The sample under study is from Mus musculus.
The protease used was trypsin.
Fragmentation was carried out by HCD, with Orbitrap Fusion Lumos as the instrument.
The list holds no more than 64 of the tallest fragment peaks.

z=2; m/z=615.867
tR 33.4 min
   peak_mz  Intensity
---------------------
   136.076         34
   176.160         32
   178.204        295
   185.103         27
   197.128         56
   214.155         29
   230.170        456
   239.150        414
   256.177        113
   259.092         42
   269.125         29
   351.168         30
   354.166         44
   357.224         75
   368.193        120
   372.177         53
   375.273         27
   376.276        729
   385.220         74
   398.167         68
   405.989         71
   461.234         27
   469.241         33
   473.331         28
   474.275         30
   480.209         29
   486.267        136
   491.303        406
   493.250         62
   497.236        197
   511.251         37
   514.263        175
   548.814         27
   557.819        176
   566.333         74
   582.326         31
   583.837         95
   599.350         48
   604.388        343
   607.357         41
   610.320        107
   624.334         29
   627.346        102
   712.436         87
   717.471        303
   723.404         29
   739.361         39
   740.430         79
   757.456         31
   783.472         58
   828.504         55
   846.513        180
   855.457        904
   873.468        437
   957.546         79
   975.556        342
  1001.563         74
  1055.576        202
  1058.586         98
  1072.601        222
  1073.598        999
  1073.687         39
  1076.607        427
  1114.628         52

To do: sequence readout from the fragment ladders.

The precursor ion at m/z 615.867 carries charge 2+, so its neutral mass is 1229.719 Da.

The y series goes from the C-terminus, and its starting value is water plus a proton (19.018):
y1 376.276: +357.258 = K(+229.16)
y2 491.303: +115.027 = D
y3 604.388: +113.085 = L/I
y4 717.471: +113.083 = L/I
y5 846.513: +129.042 = E
y6 975.556: +129.043 = E
Step from the last y ion to MH+: 255.17 = possibly R + V

With a proton (1.007) as the starting point, the b ladder from the N-terminus reads:
b2 256.177: +255.170 = possibly R + V
b3 385.220: +129.043 = E
b4 514.263: +129.043 = E
b5 627.346: +113.083 = L/I
b6 740.430: +113.084 = L/I
b7 855.457: +115.027 = D
From the last b ion to the whole peptide (MH+, less water): 357.26 = K(+229.16)

Sequence with mass gaps: [255.170 Da]EELLDK[+229.1629]. L is written for L/I.

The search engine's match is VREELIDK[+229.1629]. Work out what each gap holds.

The gap of 255.170 is VR, calculated 255.170.
Total: 1229.718 Da calculated, 1229.719 Da from the precursor.

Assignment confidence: 0.99
Fragment assignments:
- whole tag, 230.170
- b2-NH3, 239.150
- b2, 256.177
- int. EE, 259.092
- int. EEL-H2O, 354.166
- a3, 357.224
- b3-NH3, 368.193
- int. EEL, 372.177
- y1, 376.276
- b3, 385.220
- y2-NH3, 474.275
- a4, 486.267
- y2, 491.303
- b4-NH3, 497.236
- b4, 514.263
- y7-NH3²⁺, 557.819
- y7²⁺, 566.333
- a5, 599.350
- y3, 604.388
- p-NH3²⁺, 607.357
- b5-NH3, 610.320
- b5, 627.346
- a6, 712.436
- y4, 717.471
- b6-NH3, 723.404
- b6, 740.430
- y5-H2O, 828.504
- y5, 846.513
- b7, 855.457
- y6-H2O, 957.546
- y6, 975.556
- y7-NH3, 1114.628